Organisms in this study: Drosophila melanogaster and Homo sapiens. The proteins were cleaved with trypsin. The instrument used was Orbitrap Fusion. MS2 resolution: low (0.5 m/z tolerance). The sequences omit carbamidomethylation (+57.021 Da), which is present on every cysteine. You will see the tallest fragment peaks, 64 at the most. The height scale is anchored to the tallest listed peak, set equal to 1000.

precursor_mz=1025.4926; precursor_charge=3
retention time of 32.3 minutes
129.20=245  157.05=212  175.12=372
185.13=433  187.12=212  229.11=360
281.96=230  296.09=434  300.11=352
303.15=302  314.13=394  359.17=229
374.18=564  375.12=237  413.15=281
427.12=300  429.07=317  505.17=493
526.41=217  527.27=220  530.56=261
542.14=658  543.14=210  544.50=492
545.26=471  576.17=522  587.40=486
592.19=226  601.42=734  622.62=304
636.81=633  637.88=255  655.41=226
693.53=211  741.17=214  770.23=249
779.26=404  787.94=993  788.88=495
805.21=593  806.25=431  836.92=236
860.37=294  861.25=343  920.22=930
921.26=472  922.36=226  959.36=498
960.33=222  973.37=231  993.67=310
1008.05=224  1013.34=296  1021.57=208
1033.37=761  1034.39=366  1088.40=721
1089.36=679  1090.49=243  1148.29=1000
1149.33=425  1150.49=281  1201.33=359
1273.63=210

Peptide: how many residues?
Number of residues: 28.

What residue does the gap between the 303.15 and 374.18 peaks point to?
The step is 71.03; alanine (A) has residue mass 71.04 and matches it.

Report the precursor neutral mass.
(m/z − 1.00728) × 3 = 3073.456 Da.

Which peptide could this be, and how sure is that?
STTDREGIVELALDPSELDLDNDAMAQR 99%

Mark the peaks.
y1: 175.12
y2: 303.15
y3: 374.18
y4: 505.17
y5: 576.17
y7: 805.21
y8: 920.22
y9: 1033.37
y10: 1148.29
y14(2+): 787.94
y18(2+): 993.67
b8: 860.37
b9: 959.36
b10: 1088.40
b11(2+): 601.42
b12(2+): 636.81
b13(2+): 693.53
b19(2+): 1021.57
y1-H2O: 157.05
y8+i: 921.26
b9+i: 960.33
y9+i: 1034.39
y10+i: 1149.33

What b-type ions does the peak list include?
b8, b9, b10, b11, b12, b13 and b19.

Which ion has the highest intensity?
m/z 1148.29 corresponds to y10, i.e. the last 10 residues (DLDNDAMAQR), charge 1+.

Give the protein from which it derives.
LD45152p (Sf3b2, Q9VQK7, Drosophila melanogaster), residues 671 to 698.